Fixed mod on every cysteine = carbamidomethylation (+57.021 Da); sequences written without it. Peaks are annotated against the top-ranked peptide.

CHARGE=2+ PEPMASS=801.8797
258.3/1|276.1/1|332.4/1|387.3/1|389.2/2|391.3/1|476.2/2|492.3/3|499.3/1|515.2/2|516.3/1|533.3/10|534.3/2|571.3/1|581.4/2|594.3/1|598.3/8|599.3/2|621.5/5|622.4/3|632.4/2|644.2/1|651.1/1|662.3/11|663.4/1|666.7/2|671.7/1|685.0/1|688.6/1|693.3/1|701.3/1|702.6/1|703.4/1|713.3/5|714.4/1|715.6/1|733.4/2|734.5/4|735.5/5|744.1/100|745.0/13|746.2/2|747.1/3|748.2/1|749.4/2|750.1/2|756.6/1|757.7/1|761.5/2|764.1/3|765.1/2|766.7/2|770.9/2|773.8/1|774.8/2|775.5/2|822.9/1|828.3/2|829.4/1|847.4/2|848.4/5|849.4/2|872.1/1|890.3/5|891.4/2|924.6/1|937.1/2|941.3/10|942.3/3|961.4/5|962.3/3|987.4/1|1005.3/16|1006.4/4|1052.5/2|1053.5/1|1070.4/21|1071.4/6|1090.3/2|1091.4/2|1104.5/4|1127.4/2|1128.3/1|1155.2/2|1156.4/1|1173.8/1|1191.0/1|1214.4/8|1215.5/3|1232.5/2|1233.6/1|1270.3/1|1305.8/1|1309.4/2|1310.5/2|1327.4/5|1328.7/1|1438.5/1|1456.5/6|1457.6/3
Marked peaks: y3 = 389.2, y5 = 533.3, y6 = 662.3, y8 = 890.3, y9 = 1005.3, y10 = 1104.5, b5 = 598.3, b6 = 713.3, b7 = 828.3, b8 = 941.3, b9 = 1070.4, b10 = 1127.4, b11 = 1214.4, b12 = 1327.4, b13 = 1456.5, y5-H2O = 515.2, b12-NH3 = 1310.5, y5 M+1 = 534.3, b5 M+1 = 599.3, y6 M+1 = 663.4, b6 M+1 = 714.4, b7 M+1 = 829.4, y8 M+1 = 891.4, b8 M+1 = 942.3, y9 M+1 = 1006.4, b9 M+1 = 1071.4, b10 M+1 = 1128.3, b13 M+1 = 1457.6
Best match: LEQQVDDLEGSLEQ, confident, 99%
Calculated monoisotopic mass: 1601.7421 Da | Precursor mass error: +1.7 ppm | Share of listed intensity explained: 38% | Specificity: one end was not made by the enzyme | Stretches of unproven order: L1-Q4

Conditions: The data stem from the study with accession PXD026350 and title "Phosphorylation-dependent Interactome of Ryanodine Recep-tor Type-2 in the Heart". The sample was obtained from Mus musculus. The proteins underwent trypsin digestion. For these measurements the instrument was LTQ Orbitrap Discovery and fragmentation was done by CID. The fragment scans are low resolution (about ±0.5 m/z).